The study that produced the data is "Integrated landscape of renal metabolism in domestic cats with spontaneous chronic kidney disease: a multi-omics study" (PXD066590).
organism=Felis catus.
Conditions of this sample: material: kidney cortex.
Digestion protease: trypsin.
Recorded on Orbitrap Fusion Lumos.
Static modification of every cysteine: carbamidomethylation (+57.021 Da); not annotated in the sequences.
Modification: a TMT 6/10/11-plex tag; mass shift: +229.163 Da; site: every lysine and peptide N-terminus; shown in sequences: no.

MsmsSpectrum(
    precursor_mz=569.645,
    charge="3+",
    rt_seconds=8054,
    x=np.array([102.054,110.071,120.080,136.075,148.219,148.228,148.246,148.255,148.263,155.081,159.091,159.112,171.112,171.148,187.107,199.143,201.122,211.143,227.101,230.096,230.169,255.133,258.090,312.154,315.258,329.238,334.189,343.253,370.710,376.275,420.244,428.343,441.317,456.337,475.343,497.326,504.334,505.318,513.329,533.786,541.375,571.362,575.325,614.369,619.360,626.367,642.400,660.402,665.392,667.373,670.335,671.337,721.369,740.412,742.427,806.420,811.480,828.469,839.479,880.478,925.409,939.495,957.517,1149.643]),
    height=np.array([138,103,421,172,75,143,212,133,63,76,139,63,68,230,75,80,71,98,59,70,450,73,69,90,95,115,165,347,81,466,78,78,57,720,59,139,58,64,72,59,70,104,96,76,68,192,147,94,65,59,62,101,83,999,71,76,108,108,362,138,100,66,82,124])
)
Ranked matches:
#1 ILDAWEMNEK (almost certain)
Elemental formula: C71[13C]8H125N15[15N]2O22S
Theoretical neutral mass: 1705.9115 Da
Share of listed intensity explained: 31%
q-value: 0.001
Neutral mass: 1705.913 Da
Order not fixed by the main ion series: W5-E6
Assigned peaks: y1+ +K = 376.275, y2+ +E = 505.318, y3+ +N = 619.360, b1+ +I = 343.253, b2+ +L = 456.337, b3+ +D = 571.362, b4+ +A = 642.400, b6+ +WE = 957.517, a1+ = 315.258, a2+ = 428.343, immonium E = 102.054, immonium W = 159.091, tag ion = 230.169